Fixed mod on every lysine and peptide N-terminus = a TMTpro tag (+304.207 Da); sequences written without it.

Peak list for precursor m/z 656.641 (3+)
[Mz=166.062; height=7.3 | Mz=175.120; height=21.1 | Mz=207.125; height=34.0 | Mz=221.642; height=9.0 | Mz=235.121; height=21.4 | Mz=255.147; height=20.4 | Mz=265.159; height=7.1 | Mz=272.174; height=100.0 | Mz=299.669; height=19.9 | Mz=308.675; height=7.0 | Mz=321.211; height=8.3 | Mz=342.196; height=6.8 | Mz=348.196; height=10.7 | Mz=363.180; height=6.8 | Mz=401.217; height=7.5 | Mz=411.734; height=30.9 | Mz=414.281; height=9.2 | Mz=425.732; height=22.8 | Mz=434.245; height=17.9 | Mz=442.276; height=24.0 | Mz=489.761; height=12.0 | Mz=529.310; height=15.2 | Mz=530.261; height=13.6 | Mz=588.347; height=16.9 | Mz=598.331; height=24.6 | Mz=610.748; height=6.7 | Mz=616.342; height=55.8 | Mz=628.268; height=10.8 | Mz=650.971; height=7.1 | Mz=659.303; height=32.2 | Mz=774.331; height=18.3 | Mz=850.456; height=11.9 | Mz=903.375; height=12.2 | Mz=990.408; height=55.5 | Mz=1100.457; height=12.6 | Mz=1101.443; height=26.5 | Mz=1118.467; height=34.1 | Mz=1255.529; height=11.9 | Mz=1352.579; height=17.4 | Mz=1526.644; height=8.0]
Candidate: HSSPHQSEDEEEPR (almost certain)
Mods: only the fixed ones; Molecular formula: C74[13C]7H123N23[15N]2O32; Share of listed intensity explained: 90%; Backbone bonds with an ion: 13 of 13; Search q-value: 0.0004; Taxon: Mus musculus; Neutral mass: 1966.901 Da
Identified fragments: 175.120 is y(1), 207.125 is int PH-CO, 221.642 is b(1)++, 235.121 is int PH, 255.147 is y(2)-NH3, 265.159 is b(2)++, 272.174 is y(2), 299.669 is b(3)-H2O++, 308.675 is b(3)++, 348.196 is b(4)-H2O++, 363.180 is int PHQ, 401.217 is y(3), 414.281 is a(1), 425.732 is b(5)++, 442.276 is b(1), 489.761 is b(6)++, 529.310 is b(2), 530.261 is y(4), 588.347 is a(3), 598.331 is b(3)-H2O, 616.342 is b(3), 628.268 is y(10)++, 650.971 is p-NH3+++, 659.303 is y(5), 774.331 is y(6), 850.456 is b(5), 903.375 is y(7), 990.408 is y(8), 1100.457 is y(9)-H2O, 1101.443 is y(9)-NH3, 1118.467 is y(9), 1255.529 is y(10), 1352.579 is y(11), 1526.644 is y(13)

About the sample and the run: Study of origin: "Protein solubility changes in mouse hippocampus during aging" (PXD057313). Taxon: Mus musculus. Conditions of this sample: run type: fraction series; material: hippocampus; fraction: 7. Digestion enzyme: trypsin. Instrument = Orbitrap Exploris 480; fragmentation = HCD.